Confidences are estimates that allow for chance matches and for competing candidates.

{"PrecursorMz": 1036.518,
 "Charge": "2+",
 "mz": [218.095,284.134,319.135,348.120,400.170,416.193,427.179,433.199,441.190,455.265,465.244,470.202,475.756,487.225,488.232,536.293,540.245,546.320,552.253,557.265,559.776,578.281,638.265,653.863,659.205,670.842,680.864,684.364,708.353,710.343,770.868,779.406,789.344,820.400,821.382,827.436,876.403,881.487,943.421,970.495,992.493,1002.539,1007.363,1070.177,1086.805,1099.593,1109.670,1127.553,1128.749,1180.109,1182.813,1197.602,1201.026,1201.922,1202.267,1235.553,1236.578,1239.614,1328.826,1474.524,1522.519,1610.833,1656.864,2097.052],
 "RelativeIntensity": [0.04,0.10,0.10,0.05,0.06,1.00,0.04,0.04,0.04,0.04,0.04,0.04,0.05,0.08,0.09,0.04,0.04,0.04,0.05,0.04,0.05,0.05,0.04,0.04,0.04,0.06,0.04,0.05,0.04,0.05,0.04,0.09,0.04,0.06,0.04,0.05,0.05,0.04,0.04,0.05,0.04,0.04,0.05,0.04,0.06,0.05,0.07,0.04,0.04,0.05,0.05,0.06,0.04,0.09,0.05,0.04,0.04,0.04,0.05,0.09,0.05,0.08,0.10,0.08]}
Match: LQDGLLHITTC(+57.02)SFVAPWN
Certainty: 35%
Not ruled out: anything else (65%)
Observed mass: 2071.021 Da
Peak labels: 319.135 [y2], 416.193 [y3], 487.225 [y4], 820.400 [y7], 1656.864 [b15], 970.495 [b17^2], 470.202 [y4-NH3]

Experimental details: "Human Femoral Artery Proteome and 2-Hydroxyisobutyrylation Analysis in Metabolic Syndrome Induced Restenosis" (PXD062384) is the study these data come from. Taxonomy: Homo sapiens. Digestion was done with trypsin. These spectra were measured on timsTOF Pro. Charge deconvolution was applied to those fragments whose charge was readable.